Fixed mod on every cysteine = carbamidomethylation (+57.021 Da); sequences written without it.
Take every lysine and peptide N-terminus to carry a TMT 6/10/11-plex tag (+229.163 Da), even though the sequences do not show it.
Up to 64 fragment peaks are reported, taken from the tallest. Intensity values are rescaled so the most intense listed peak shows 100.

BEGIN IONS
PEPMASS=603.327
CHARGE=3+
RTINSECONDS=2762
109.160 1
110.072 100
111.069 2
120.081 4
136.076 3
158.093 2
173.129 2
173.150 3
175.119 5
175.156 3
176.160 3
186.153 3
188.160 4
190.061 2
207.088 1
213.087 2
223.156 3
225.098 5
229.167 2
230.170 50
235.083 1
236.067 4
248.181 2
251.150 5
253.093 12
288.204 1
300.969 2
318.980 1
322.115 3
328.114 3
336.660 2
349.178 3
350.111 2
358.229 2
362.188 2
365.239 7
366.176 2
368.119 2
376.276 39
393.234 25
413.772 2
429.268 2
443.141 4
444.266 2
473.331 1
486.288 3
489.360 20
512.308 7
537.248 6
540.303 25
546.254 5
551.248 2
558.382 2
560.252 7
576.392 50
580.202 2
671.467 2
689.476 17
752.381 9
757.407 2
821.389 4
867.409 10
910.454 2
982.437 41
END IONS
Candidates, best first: {"YFPDDDHLSLK": "99%"}
Monoisotopic mass: 1806.9558 Da
Matched intensity: 84%
Backbone bonds with an ion: 9 of 10
Source protein: CWF19-like protein 2 (Cwf19l2, Q8BG79)
Residues: 583-593
Measured neutral mass: 1806.959 Da
Marked peaks: 110.072 (imm H), 230.170 (intact tag), 576.392 (y3), 982.437 (b6), 376.276 (y1), 540.303 (b2), 393.234 (b1), 489.360 (y2), 689.476 (y4), 253.093 (int DH), 867.409 (b5), 752.381 (b4), 512.308 (a2), 365.239 (a1), 560.252 (b7²⁺), 225.098 (int DH-CO), 251.150 (int HL), 120.081 (imm F), 443.141 (int PDDD), 223.156 (int HL-CO), 328.114 (int PDD), 136.076 (imm Y), 551.248 (b7-H2O²⁺), 368.119 (int DDH), 366.176 (int DHL), 558.382 (y3-H2O), 671.467 (y4-H2O), 413.772 (y5²⁺), 213.087 (int PD), 580.202 (int PDDDH)

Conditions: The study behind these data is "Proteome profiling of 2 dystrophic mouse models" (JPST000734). Species of origin: Mus musculus. Recorded for this sample: strain: C57BL/6 background; material: tibialis anterior muscle; health: mixed: healthy and Duchenne muscular dystrophy models; multiplexed genotypes: wild type, mdx, mdx52 (3 mice each); fraction: IEF fraction 40. Peptides were generated by digestion with trypsin. Spectra from Q Exactive, fragmentation method HCD.